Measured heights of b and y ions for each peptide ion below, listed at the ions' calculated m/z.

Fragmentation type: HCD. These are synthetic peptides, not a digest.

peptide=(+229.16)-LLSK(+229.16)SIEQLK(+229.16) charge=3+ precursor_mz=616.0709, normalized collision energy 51
[343.254, 999] [b1]
[376.276, 480] [y1]
[450.818, 100] [b4^2]
[456.338, 450] [b2]
[489.360, 240] [y2]
[494.334, 130] [b5^2]
[543.370, 250] [b3]
[550.876, 40] [b6^2]
[615.397, 60] [b7^2]
[617.418, 230] [y3]
[679.426, 20] [b8^2]
[746.461, 120] [y4]
[859.545, 50] [y5]
[900.628, 40] [b4]
[946.577, 70] [y6]
[1100.744, 20] [b6]

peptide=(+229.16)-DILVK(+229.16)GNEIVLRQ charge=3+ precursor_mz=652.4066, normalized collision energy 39
[147.076, 130] [y1]
[303.178, 70] [y2]
[345.197, 639] [b1]
[416.262, 70] [y3]
[458.281, 350] [b2]
[514.349, 200] [b5^2]
[515.330, 100] [y4]
[542.860, 80] [b6^2]
[571.365, 370] [b3]
[599.882, 220] [b7^2]
[628.414, 170] [y5]
[643.393, 120] [y9^2]
[664.403, 999] [b8^2]
[670.434, 180] [b4]
[692.927, 130] [y10^2]
[720.945, 450] [b9^2]
[749.469, 110] [y11^2]
[757.457, 50] [y6]
[770.479, 280] [b10^2]
[806.011, 180] [y12^2]
[827.021, 120] [b11^2]
[928.521, 180] [y8]
[1285.779, 30] [y9]
[1384.847, 20] [y10]

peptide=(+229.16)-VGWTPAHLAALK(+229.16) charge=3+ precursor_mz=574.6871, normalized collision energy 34
[329.239, 50] [b1]
[376.276, 390] [y1]
[386.260, 20] [b2]
[441.292, 130] [y6^2]
[489.360, 290] [y2]
[489.772, 889] [b7^2]
[525.337, 40] [y8^2]
[546.314, 330] [b8^2]
[560.397, 460] [y3]
[572.339, 90] [b3]
[581.832, 270] [b9^2]
[617.351, 150] [b10^2]
[631.434, 999] [y4]
[673.387, 300] [b4]
[673.893, 10] [b11^2]
[697.411, 10] [y11^2]
[744.518, 410] [y5]
[841.477, 779] [b6]
[881.577, 30] [y6]
[952.614, 20] [y7]
[978.536, 40] [b7]
[1049.667, 20] [y8]

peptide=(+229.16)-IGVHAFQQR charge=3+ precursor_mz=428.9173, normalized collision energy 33
[175.119, 100] [y1]
[303.178, 50] [y2]
[318.705, 430] [b4^2]
[343.254, 50] [b1]
[354.224, 120] [b5^2]
[393.704, 140] [y6^2]
[400.276, 400] [b2]
[427.758, 30] [b6^2]
[431.236, 150] [y3]
[471.749, 20] [y8^2]
[491.787, 20] [b7^2]
[499.344, 999] [b3]
[555.817, 20] [b8^2]
[578.305, 450] [y4]
[636.403, 50] [b4]
[649.342, 649] [y5]
[707.440, 20] [b5]
[786.401, 50] [y6]
[942.490, 10] [y8]

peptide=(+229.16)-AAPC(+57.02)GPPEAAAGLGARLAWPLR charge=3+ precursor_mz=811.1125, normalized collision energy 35
[175.119, 569] [y1]
[288.203, 50] [y2]
[301.207, 380] [b1]
[372.244, 639] [b2]
[385.256, 120] [y3]
[520.312, 40] [y9^2]
[571.335, 40] [y4]
[629.328, 130] [b4]
[642.372, 90] [y5]
[676.401, 50] [y13^2]
[686.349, 440] [b5]
[711.920, 220] [y14^2]
[755.456, 90] [y6]
[783.402, 90] [b6]
[824.968, 70] [y16^2]
[873.494, 210] [y17^2]
[902.005, 200] [y18^2]
[931.001, 110] [b18^2]
[982.020, 120] [y19^2]
[1009.497, 90] [b8]
[1024.041, 150] [b19^2]
[1030.547, 999] [y20^2]
[1066.065, 350] [y21^2]
[1072.567, 70] [b20^2]
[1129.109, 340] [b21^2]

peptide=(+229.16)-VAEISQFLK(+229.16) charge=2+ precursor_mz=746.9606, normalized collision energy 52
[329.239, 999] [b1]
[376.276, 400] [y1]
[400.276, 789] [b2]
[489.360, 130] [y2]
[529.318, 919] [b3]
[636.428, 50] [y3]
[642.402, 150] [b4]
[729.434, 90] [b5]
[851.519, 10] [y5]
[857.493, 30] [b6]

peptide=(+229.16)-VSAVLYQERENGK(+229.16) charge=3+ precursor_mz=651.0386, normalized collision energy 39
[329.239, 571] [b1]
[376.276, 285] [y1]
[416.271, 285] [b2]
[416.746, 285] [y5^2]
[433.297, 428] [y2]
[487.308, 714] [b3]
[547.340, 428] [y3]
[586.376, 999] [b4]
[626.828, 143] [y8^2]
[676.383, 428] [y4]
[683.370, 143] [y9^2]
[699.460, 856] [b5]
[768.423, 143] [y11^2]
[811.939, 571] [y12^2]
[862.524, 285] [b6]